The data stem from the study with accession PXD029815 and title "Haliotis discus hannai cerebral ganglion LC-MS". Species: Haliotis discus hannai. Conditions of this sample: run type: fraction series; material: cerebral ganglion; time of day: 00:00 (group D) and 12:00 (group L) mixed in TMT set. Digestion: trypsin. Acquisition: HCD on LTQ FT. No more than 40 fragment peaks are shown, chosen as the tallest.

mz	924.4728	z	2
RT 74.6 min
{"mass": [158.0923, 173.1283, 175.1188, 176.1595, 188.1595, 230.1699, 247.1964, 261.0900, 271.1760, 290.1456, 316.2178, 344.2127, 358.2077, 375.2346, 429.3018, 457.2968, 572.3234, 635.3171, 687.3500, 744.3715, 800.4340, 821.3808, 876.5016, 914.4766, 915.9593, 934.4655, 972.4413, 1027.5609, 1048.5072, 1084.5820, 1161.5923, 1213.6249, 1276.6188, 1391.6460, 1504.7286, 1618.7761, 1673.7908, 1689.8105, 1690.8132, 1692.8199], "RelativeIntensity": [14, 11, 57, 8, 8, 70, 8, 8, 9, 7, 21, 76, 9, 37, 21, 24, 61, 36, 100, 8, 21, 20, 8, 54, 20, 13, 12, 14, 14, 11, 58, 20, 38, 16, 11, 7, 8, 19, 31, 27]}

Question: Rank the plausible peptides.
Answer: (tmt)-NLN(deam)DLNLGEMESLR
Match probability: 99%
Other possibilities: none in contention

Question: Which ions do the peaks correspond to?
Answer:
158.0923 → y1-NH3
175.1188 → y1
230.1699 → tag ion
261.0900 → EM internal
271.1760 → y2-NH3
316.2178 → a1
344.2127 → b1
358.2077 → y3-NH3
375.2346 → y3
429.3018 → a2
457.2968 → b2
572.3234 → b3
635.3171 → y5
687.3500 → b4
800.4340 → b5
821.3808 → y7
914.4766 → b6
915.9593 → parent-NH3++
934.4655 → y8
1027.5609 → b7
1048.5072 → y9
1084.5820 → b8
1161.5923 → y10
1213.6249 → b9
1276.6188 → y11
1391.6460 → y12
1504.7286 → y13

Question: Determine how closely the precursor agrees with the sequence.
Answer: Error in ppm: +0.7 (calculated m/z 924.4722).

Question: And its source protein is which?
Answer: Hemocyanin type 1 (A0A7R6RYX0), residues 1278 to 1291.

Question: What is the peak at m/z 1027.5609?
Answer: The ion observed at m/z 1027.5609 is b7. It represents the first 7 residues (NLNDLNL), charge 1+.

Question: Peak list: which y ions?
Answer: y1, y3, y5, y7, y8, y9, y10, y11, y12 and y13.